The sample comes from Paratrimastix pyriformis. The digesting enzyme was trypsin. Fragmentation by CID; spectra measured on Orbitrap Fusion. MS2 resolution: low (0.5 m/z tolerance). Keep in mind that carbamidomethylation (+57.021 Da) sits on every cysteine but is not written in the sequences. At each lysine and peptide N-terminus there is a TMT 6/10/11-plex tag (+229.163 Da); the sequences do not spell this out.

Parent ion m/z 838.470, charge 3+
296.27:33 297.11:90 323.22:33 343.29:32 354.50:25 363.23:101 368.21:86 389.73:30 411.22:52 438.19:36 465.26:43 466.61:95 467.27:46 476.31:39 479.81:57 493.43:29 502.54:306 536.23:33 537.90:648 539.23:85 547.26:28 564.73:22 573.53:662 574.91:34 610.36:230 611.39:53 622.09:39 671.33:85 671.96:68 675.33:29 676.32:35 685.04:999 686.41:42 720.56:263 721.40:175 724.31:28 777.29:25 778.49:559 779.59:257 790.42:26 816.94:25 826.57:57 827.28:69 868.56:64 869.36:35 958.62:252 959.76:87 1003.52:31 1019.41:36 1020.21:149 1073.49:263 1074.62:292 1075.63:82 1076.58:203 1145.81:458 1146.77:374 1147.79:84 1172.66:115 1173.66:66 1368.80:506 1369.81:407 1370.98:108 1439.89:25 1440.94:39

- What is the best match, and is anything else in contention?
  LPVAPAPGAAAPVVDPADQALSTR
Probability: 99%

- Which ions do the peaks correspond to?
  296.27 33 ?
297.11 90 ?
323.22 33 ?
343.29 32 b1
354.50 25 ?
363.23 101 y3
368.21 86 ?
389.73 30 ?
411.22 52 ?
438.19 36 ?
465.26 43 ?
466.61 95 ?
467.27 46 ?
476.31 39 y4
479.81 57 y9²⁺
493.43 29 ?
502.54 306 b9²⁺
536.23 33 ?
537.90 648 ?
539.23 85 b3
547.26 28 y5
564.73 22 ?
573.53 662 b11²⁺
574.91 34 ?
610.36 230 b4
611.39 53 b4 isotope
622.09 39 b12²⁺
671.33 85 b13²⁺
671.96 68 ?
675.33 29 y6
676.32 35 ?
685.04 999 y13²⁺
686.41 42 ?
720.56 263 y14²⁺
721.40 175 ?
724.31 28 ?
777.29 25 ?
778.49 559 b6 or b15²⁺
779.59 257 ?
790.42 26 y7
816.94 25 ?
826.57 57 ?
827.28 69 b16²⁺
868.56 64 y18²⁺
869.36 35 ?
958.62 252 y9
959.76 87 y9 isotope
1003.52 31 b9
1019.41 36 ?
1020.21 149 ?
1073.49 263 y10
1074.62 292 b10
1075.63 82 b10 isotope
1076.58 203 b21²⁺
1145.81 458 b11
1146.77 374 b11 isotope
1147.79 84 ?
1172.66 115 y11
1173.66 66 y11 isotope
1368.80 506 y13
1369.81 407 y13 isotope
1370.98 108 ?
1439.89 25 y14
1440.94 39 b14

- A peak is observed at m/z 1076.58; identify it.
  It is b21²⁺ at m/z 1076.58: the first 21 residues (LPVAPAPGAAAPVVDPADQAL), charge 2+.

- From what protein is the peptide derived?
  Ran-binding protein 6 (PAPYR_8082, A0ABQ8UEQ8), residues 1142 to 1165.

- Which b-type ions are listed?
  b1, b3, b4, b9, b10, b11, b12, b13, b14, b16 and b21.